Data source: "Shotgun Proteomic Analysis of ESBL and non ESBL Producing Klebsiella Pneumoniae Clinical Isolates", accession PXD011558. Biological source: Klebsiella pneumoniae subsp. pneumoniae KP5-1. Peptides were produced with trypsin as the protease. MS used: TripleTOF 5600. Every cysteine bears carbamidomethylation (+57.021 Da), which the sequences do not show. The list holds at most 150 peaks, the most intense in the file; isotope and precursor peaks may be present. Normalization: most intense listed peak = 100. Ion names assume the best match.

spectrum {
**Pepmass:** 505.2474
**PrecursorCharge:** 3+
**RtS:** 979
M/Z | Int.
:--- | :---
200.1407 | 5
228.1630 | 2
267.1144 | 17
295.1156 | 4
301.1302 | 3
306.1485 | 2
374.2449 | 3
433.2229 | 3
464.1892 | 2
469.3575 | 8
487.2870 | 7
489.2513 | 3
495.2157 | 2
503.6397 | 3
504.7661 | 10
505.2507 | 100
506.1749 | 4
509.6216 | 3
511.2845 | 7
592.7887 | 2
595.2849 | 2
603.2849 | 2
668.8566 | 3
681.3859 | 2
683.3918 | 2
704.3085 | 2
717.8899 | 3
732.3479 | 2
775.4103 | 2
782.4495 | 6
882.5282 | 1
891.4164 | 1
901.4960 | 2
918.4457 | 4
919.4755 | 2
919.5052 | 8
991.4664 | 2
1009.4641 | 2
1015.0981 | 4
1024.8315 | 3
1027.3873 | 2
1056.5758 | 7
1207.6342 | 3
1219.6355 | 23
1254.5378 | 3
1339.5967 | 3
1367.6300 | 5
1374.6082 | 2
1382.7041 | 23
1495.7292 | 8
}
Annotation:
| m/z | ion |
|---|---|
| 267.1144 | a2 |
| 295.1156 | b2 |
| 301.1302 | YH internal |
| 374.2449 | y4 |
| 464.1892 | YYH internal |
| 505.2507 | precursor+++ |
| 681.3859 | y7 |
| 782.4495 | y8 |
| 901.4960 | y9-H2O |
| 919.5052 | y9 |
| 1027.3873 | b8 |
| 1056.5758 | y10 |
| 1219.6355 | y11 |
| 1254.5378 | b11 |
| 1367.6300 | b12 |
| 1382.7041 | y12 |
Ranked matches:
  MYYHHTGHIGGIK, very strong, 99%
Mods: none | Formula: C69H100N20O17S | Theoretical neutral mass: 1512.7296 Da | Matched intensity: 65% | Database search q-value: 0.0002 | Source protein: Large ribosomal subunit protein uL13 (rplM, A6TEN9) | Residues: 73-85 | Species: Klebsiella pneumoniae | Observed mass: 1512.720 Da | Order not fixed by the main ion series: G7-H8